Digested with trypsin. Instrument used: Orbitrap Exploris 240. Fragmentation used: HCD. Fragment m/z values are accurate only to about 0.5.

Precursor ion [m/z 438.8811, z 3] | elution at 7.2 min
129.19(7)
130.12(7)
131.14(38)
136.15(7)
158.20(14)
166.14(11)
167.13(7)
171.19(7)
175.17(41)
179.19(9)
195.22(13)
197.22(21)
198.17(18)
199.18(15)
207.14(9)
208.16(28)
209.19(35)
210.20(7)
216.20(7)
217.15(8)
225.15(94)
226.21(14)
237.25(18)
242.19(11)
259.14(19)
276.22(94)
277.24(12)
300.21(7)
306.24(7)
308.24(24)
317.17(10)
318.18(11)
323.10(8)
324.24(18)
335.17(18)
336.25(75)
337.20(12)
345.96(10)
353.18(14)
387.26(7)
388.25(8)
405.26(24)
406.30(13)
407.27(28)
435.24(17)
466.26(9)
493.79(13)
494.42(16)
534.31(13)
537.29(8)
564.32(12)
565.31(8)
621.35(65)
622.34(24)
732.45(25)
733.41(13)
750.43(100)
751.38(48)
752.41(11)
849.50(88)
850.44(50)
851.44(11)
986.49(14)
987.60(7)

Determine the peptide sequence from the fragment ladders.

The 3+ precursor at m/z 438.8811 corresponds to a neutral mass of 1313.621 Da.

y fragments, read from the C-terminus, starting with one water and one proton (19.018):
y1 175.17: +156.15 = R
y2 276.22: +101.05 = T
y3 405.26: +129.04 = E
y4 534.31: +129.05 = E
y5 621.35: +87.04 = S
y6 750.43: +129.08 = E
y7 849.50: +99.07 = V
y8 986.49: +136.99 = H
Going from the last y ion to the whole peptide (MH+): 328.14 = a stretch that the mass alone does not identify

Start at 1.007 (a proton) and follow the b series from the N-terminus:
b2 242.19: +241.18 = possibly K/Q + L/I
b4 466.26: +224.07 = possibly H + S

Joining the ladders at b 242.19 and y 986.49: 86.96 = S

Reading, N- to C-terminus: <gap 241.18>SHVESEETR (unresolved stretches are given as masses).

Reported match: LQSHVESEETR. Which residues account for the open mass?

- LQ: calculated 241.143, observed 241.18
The peptide's calculated mass is 1313.621 Da.

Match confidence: 99%
Matched peaks:
  175.17 y1
  276.22 y2
  405.26 y3
  534.31 y4
  621.35 y5
  750.43 y6
  849.50 y7
  986.49 y8
  493.79 y8++
  537.29 y9++
  242.19 b2
  466.26 b4
  259.14 y2-NH3
  387.26 y3-H2O
  388.25 y3-NH3
  225.15 b2-NH3
  622.34 y5 13C
  751.38 y6 13C
  850.44 y7 13C
  987.60 y8 13C